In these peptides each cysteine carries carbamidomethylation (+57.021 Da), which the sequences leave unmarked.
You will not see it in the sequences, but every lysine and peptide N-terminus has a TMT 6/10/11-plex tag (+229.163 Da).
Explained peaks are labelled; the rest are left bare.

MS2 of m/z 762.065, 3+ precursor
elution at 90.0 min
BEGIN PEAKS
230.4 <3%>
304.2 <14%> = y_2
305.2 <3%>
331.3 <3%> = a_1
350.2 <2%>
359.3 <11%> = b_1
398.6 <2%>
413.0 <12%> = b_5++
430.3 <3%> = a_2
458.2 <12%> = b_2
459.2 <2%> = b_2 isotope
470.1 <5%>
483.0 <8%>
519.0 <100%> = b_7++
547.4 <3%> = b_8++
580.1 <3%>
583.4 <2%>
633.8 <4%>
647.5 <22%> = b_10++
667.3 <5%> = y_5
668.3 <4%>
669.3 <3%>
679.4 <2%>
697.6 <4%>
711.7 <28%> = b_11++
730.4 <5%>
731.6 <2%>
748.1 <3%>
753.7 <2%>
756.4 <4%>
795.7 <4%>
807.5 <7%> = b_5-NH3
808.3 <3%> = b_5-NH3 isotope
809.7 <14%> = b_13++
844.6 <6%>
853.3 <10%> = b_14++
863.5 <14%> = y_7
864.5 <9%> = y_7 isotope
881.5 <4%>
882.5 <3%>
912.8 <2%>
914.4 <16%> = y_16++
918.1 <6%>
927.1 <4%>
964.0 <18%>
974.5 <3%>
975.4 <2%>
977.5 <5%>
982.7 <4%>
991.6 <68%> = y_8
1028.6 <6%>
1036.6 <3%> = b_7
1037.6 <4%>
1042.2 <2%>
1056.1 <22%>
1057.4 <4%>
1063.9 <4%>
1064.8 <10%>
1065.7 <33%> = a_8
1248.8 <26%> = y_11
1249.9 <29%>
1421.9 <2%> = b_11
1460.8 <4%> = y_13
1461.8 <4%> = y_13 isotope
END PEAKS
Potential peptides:
  EVPLRPN(deam)GAEQPVSFEER [probable, 95%]
Formula: C97[13C]4H159N26[15N]O33 | Theoretical neutral mass: 2283.1698 Da | Bond coverage: 10 of 17 | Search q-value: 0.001 | Protein: E3 ubiquitin-protein ligase HERC2 (PAPYR_6903, A0ABQ8UH86) | Position in protein: 4018-4035 | Taxon: Paratrimastix pyriformis

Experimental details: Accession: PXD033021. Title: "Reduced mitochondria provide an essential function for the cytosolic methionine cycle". Taxon: Paratrimastix pyriformis. Sample conditions: material: cells; tmt channels: differential centrifugation subcellular fractions (LOPIT). The peptides come from proteins digested with trypsin. How were the spectra acquired? On Orbitrap Fusion, using CID. Fragment masses are of low resolution, good to about 0.5 m/z.